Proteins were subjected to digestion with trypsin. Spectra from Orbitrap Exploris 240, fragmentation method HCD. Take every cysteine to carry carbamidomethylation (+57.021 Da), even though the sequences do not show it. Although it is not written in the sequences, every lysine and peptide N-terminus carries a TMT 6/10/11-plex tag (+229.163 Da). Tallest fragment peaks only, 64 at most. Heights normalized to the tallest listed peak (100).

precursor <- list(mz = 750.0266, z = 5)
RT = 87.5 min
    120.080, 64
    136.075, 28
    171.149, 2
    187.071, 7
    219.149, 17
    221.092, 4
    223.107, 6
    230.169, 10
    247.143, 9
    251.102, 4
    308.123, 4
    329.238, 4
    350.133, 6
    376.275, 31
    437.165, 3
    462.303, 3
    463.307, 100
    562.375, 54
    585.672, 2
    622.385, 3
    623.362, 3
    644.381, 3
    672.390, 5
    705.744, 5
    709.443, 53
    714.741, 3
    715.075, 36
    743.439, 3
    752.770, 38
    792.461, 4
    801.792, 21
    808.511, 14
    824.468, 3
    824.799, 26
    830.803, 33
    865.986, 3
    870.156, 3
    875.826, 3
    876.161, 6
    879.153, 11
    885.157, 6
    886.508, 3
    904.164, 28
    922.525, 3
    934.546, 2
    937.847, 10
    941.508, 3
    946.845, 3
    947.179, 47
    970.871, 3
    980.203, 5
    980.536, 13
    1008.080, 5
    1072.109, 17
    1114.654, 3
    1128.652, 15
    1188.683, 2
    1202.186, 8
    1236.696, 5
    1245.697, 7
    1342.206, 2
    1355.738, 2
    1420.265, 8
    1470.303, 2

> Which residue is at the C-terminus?
It is lysine (K).

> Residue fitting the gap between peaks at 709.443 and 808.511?
Gap: 99.068 | Match: valine (V) | Residue mass: 99.068

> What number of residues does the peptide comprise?
The peptide is 26 residues long.

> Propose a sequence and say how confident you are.
VSVEIEKPREELFQLFSYGEVVFVSK (confidence 99%)

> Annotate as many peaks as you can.
376.275: y1
463.307: y2
562.375: y3
709.443: y4
808.511: y5
329.238: b1
644.381: b4
886.508: b6
622.385: b7(2+)
585.672: b11(3+)
934.546: b12(2+)
623.362: b12(3+)
1008.080: b13(2+)
672.390: b13(3+)
1072.109: b14(2+)
715.075: b14(3+)
1128.652: b15(2+)
752.770: b15(3+)
1202.186: b16(2+)
801.792: b16(3+)
1245.697: b17(2+)
830.803: b17(3+)
885.157: b18(3+)
1355.738: b19(2+)
904.164: b19(3+)
1420.265: b20(2+)
947.179: b20(3+)
980.203: b21(3+)
1236.696: b17-H2O(2+)
187.071: int. GE
219.149: int. VF-CO
221.092: int. YG
223.107: int. SY-CO
247.143: int. VF
251.102: int. SY
308.123: int. SYG
350.133: int. YGE
437.165: int. SYGE
120.080: imm F
136.075: imm Y
230.169: tag ion
980.536: b21(3+) iso1